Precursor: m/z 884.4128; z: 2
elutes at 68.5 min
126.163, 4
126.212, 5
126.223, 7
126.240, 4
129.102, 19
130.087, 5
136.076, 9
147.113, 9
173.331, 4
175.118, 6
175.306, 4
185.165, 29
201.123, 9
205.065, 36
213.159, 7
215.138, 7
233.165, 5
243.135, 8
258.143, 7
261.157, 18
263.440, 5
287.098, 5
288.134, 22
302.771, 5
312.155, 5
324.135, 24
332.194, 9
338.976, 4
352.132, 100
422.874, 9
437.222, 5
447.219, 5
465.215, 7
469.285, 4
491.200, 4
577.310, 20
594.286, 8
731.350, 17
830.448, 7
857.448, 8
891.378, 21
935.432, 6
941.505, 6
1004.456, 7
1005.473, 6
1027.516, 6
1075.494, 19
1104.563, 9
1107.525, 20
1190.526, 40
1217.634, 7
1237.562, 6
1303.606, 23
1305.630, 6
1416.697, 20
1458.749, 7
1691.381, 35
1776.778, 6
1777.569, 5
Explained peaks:
* 147.113 = y(1) +K
* 261.157 = y(2) +N
* 332.194 = y(3) +A
* 447.219 = y(4) +D
* 594.286 = y(5) +F
* 731.350 = y(6) +H
* 891.378 = y(7) +C[+57.0215]
* 1004.456 = y(8) +L
* 1075.494 = y(9) +A
* 1190.526 = y(10) +D
* 1303.606 = y(11) +I
* 1416.697 = y(12) +L
* 205.065 = b(2) +M[+15.9949]G
* 352.132 = b(3) +F
* 465.215 = b(4) +L
* 129.102 = y(1)-H2O
* 130.087 = y(1)-NH3
* 288.134 = b(3)-CH4SO
* 324.135 = a(3)
* 437.222 = a(4)
Possible peptides:
#1 M[+15.9949]GFLIDALC[+57.0215]HFDANK | 99%
Elemental formula: C78H118N20O23S2
Mass error: -0.5 ppm
Matched intensity: 57%
Bonds covered: 13 of 14
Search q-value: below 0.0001
Taxon: Drosophila melanogaster

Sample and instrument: The origin of the sample is Drosophila melanogaster. Proteolysis: trypsin. Peptides were fragmented with HCD and the spectra were recorded on Q Exactive HF.